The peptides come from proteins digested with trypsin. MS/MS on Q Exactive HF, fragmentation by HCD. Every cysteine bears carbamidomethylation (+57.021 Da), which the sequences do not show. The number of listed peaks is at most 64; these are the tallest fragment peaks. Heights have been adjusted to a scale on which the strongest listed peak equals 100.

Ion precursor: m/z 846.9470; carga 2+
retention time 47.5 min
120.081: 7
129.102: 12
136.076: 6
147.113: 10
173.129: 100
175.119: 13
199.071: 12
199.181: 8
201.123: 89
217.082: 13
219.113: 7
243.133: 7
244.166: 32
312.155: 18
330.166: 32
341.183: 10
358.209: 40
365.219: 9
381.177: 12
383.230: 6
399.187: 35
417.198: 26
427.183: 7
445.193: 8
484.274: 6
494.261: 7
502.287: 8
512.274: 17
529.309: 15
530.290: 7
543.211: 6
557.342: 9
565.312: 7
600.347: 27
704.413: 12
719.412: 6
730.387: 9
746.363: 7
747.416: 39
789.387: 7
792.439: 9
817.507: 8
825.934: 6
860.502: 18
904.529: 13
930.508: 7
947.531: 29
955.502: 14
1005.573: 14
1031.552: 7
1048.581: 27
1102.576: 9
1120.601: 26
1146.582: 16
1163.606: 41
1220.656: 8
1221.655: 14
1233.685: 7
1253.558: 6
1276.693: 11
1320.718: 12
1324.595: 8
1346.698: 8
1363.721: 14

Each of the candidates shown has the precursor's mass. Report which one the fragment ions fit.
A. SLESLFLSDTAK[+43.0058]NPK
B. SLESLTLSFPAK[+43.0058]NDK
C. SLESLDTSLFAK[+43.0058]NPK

SLESLDTSLFAK[+43.0058]NPK, listed as C. Count the b and y ions that match: 12 for A, 9 for B and 16 for C.

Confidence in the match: 0.90
Annotated peaks:
F immonium	120.08
y1-H2O	129.10
y1	147.11
a2	173.13
int ES-H2O	199.07
b2	201.12
int ES	217.08
int FA	219.11
int LE	243.13
y2	244.17
b3-H2O	312.16
b3	330.17
y3-NH3	341.18
y3	358.21
b4-H2O	399.19
b4	417.20
int ESLD	445.19
b5-H2O	512.27
y4	529.31
y5	600.35
y6-NH3	730.39
b7	746.36
y6	747.42
y7	860.50
y8-NH3	930.51
y8	947.53
y9-NH3	1031.55
y9	1048.58
y10	1163.61
y11	1276.69
y12-NH3	1346.70
y12	1363.72